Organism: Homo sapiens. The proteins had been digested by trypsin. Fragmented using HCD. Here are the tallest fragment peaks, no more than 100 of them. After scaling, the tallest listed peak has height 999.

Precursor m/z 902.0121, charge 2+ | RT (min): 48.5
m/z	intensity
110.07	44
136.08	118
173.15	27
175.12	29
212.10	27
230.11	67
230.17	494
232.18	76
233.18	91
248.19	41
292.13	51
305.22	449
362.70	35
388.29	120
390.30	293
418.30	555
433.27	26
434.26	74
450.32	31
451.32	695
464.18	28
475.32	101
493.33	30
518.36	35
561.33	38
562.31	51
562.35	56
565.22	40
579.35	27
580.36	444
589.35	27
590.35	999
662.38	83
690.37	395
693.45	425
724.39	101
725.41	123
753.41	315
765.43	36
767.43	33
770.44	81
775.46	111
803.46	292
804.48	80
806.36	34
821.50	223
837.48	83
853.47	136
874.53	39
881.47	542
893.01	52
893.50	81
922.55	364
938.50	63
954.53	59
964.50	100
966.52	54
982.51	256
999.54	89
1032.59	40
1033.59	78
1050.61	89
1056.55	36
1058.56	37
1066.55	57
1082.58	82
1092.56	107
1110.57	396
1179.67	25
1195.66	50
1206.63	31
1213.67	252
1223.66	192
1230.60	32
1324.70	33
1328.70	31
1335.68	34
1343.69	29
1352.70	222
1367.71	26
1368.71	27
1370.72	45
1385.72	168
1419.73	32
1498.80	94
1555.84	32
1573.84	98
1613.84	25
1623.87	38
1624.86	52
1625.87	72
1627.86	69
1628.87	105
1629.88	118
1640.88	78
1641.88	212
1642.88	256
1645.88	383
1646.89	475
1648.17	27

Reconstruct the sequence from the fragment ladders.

The precursor at m/z 902.0121, charge 2+, has a neutral mass of 1802.010 Da.

We read the y series from the C-terminus, starting from water plus a proton (19.018):
y1 451.32: +432.30 = K(+304.21)
y2 580.36: +129.04 = E
y3 693.45: +113.09 = L/I
y4 821.50: +128.05 = Q
y5 922.55: +101.05 = T
y6 1050.61: +128.06 = Q
y7 1213.67: +163.06 = Y
y8 1328.70: +115.03 = D
y9 1385.72: +57.02 = G
MH+ minus the last y ion: 417.30 = L/I with the terminal +304.21

b ladder as read from the N-terminus, with a proton (1.007) as the base:
b1 418.30: +417.29 = L/I with the terminal +304.21
b2 475.32: +57.02 = G
b3 590.35: +115.03 = D
b4 753.41: +163.06 = Y
b5 881.47: +128.06 = Q
b6 982.51: +101.04 = T
b7 1110.57: +128.06 = Q
b8 1223.66: +113.09 = L/I
b9 1352.70: +129.04 = E
Step from the last b ion to MH+ less water: 432.31 = K(+304.21)

The spectrum matches [+304.2071]-LGDYQTQLEK[+304.2071], whose calculated mass is 1802.007 Da. Note that the steps do not separate L from I.

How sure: 99%
Peak annotations: 136.08 imm(Y) | 212.10 int. QT-H2O | 230.11 int. QT | 292.13 int. YQ | 305.22 tag ion | 390.30 a1 | 418.30 b1 | 451.32 y1 | 464.18 int. GDYQ | 475.32 b2 | 562.35 a3 | 580.36 y2 | 590.35 b3 | 693.45 y3 | 725.41 a4 | 753.41 b4 | 804.48 y4-NH3 | 821.50 y4 | 853.47 a5 | 881.47 b5 | 893.01 parent-H2O++ | 893.50 parent-NH3++ | 922.55 y5 | 954.53 a6 | 964.50 b6-H2O | 982.51 b6 | 1032.59 y6-H2O | 1033.59 y6-NH3 | 1050.61 y6 | 1082.58 a7 | 1092.56 b7-H2O | 1110.57 b7 | 1195.66 y7-H2O | 1206.63 b8-NH3 | 1213.67 y7 | 1223.66 b8 | 1324.70 a9 | 1328.70 y8 | 1335.68 b9-NH3 | 1352.70 b9 | 1367.71 y9-H2O | 1368.71 y9-NH3 | 1385.72 y9